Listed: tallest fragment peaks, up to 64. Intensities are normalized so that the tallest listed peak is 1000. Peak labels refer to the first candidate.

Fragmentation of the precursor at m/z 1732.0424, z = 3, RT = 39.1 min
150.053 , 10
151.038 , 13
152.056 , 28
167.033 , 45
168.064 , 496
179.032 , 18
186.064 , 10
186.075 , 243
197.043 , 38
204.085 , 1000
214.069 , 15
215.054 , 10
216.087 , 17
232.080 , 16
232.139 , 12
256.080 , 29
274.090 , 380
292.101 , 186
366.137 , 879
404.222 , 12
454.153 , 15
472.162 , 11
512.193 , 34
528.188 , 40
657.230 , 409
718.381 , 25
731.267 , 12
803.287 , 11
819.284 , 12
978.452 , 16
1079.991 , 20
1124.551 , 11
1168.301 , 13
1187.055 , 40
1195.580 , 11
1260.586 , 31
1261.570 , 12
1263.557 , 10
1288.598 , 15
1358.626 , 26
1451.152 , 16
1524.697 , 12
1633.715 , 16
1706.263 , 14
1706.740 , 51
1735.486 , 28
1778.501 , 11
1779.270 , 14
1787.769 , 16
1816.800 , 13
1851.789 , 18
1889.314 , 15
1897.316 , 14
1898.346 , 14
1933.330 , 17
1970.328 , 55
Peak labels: 168.064 HexNAc-2H2O oxonium, 186.075 HexNAc-H2O oxonium, 204.085 HexNAc oxonium, 232.139 y2+, 274.090 NeuAc-H2O oxonium, 292.101 NeuAc oxonium, 366.137 HexHexNAc oxonium, 404.222 y4+, 512.193 HexHexNAcFuc oxonium, 528.188 Hex2HexNAc oxonium, 657.230 HexHexNAcNeuAc oxonium, 718.381 y7+, 978.452 y18++, 1124.551 y10+, 1187.055 Y1++, 1195.580 y11+, 1288.598 Y2++, 1358.626 y12+
Suggested sequence: ITPNNNGTYAC[+57.0215]FVSNLATGR carrying about 3024 Da of N-glycan of unsettled composition (prob. 90%)

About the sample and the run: Proteins were proteolysed with trypsin. Acquired with HCD fragmentation.